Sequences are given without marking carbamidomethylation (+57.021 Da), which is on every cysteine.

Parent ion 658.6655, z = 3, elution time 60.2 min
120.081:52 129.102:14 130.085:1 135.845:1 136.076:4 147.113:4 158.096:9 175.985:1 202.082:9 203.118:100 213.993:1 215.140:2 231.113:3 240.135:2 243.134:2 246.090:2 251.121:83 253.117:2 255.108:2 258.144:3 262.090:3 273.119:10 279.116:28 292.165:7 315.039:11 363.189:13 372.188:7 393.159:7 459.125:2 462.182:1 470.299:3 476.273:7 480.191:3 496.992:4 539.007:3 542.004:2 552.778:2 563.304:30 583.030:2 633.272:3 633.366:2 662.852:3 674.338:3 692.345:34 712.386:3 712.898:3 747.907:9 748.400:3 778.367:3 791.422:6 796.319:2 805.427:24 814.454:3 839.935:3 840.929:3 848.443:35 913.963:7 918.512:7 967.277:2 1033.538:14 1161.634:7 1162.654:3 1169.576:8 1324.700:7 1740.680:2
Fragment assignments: 147.113 = y1, 363.189 = y3, 476.273 = y4, 563.304 = y5, 692.345 = y6, 805.427 = y7, 918.512 = y8, 1033.538 = y9, 1161.634 = y10, 1324.700 = y11, 662.852 = y11^2, 712.386 = y12^2, 747.907 = y13^2, 791.422 = y14^2, 848.443 = y15^2, 913.963 = y16^2, 279.116 = b2, 393.159 = b3, 480.191 = b4, 1169.576 = b10, 129.102 = y1-18, 130.085 = y1-17, 258.144 = y2-18, 674.338 = y6-18, 839.935 = y15-17^2, 462.182 = b4-18, 633.272 = b6-17, 251.121 = a2, 202.082 = int. NS, 215.140 = int. LQ[+0.9840]-28, 243.134 = int. LQ[+0.9840], 246.090 = int. MN, 255.108 = int. NSA-18, 273.119 = int. NSA, 292.165 = int. YK, 372.188 = int. NSAV, 470.299 = int. KDLL, 120.081 = imm(F), 136.076 = imm(Y)
Matches:
- FMNSAVYKDLLQ[+0.9840]SLSEK | 0.99
Mass error: -3.5 ppm; Explained intensity: 73%; Protein's organism: Homo sapiens; Order not shown by the fragments: S15-E16

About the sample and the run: Source organism: Homo sapiens. The peptides come from proteins digested with trypsin. Fragmentation was done with HCD.